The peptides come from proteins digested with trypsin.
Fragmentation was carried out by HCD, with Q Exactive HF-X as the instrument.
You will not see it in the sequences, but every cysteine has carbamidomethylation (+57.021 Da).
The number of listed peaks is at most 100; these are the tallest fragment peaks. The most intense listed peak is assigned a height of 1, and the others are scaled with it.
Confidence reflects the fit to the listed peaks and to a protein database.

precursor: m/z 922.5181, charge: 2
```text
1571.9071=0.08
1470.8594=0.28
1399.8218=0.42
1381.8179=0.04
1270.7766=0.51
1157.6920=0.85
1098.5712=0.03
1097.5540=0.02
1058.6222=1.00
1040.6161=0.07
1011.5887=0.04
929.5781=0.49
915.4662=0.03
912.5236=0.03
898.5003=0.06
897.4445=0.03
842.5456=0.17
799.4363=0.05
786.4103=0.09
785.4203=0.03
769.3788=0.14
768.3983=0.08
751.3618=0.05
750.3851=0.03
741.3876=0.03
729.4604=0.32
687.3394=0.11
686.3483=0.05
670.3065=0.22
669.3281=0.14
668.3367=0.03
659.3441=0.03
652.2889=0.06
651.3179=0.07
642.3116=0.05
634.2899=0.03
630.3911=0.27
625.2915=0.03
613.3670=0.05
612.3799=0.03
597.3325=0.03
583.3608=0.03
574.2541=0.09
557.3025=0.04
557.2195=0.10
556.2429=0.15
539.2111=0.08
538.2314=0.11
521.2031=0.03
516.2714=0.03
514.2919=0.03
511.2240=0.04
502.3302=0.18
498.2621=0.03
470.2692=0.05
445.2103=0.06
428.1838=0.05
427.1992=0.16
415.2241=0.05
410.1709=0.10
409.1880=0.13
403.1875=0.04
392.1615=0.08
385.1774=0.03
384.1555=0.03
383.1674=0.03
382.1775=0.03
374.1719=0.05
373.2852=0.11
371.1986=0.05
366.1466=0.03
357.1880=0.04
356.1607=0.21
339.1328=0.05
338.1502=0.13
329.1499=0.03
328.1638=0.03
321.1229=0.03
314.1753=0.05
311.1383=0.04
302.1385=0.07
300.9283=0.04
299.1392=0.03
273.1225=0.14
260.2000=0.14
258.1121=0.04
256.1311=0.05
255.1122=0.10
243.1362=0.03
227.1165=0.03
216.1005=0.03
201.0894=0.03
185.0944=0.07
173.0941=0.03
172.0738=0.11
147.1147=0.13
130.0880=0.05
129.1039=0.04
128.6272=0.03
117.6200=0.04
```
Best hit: GNTTAELVESLVQEIIK
Match probability: 0.99
Error: +15.1 ppm; Measured neutral mass: 1843.022 Da
Annotated peaks: 129.1039 (y1-H2O) | 130.0880 (y1-NH3) | 147.1147 (y1) | 172.0738 (b2) | 173.0941 (internal-TA) | 201.0894 (internal-AE) | 216.1005 (internal-NT) | 243.1362 (internal-EL) | 255.1122 (b3-H2O) | 258.1121 (internal-QE) | 260.2000 (y2) | 273.1225 (b3) | 302.1385 (internal-TAE) | 314.1753 (internal-AEL) | 356.1607 (b4-H2O) | 371.1986 (internal-QEI) | 373.2852 (y3) | 374.1719 (b4) | 403.1875 (internal-TTAE) | 415.2241 (internal-TAEL) | 427.1992 (b5-H2O) | 428.1838 (b5-NH3) | 445.2103 (b5) | 470.2692 (internal-LVQE) | 502.3302 (y4) | 556.2429 (b6-H2O) | 574.2541 (b6) | 612.3799 (y5-H2O) | 613.3670 (y5-NH3) | 630.3911 (y5) | 659.3441 (a7) | 669.3281 (b7-H2O) | 670.3065 (b7-NH3) | 687.3394 (b7) | 729.4604 (y6) | 768.3983 (b8-H2O) | 769.3788 (b8-NH3) | 786.4103 (b8) | 842.5456 (y7) | 897.4445 (b9-H2O) | 929.5781 (y8) | 1040.6161 (y9-H2O) | 1058.6222 (y9) | 1097.5540 (b11-H2O) | 1157.6920 (y10) | 1270.7766 (y11) | 1381.8179 (y12-H2O) | 1399.8218 (y12) | 1470.8594 (y13) | 1571.9071 (y14)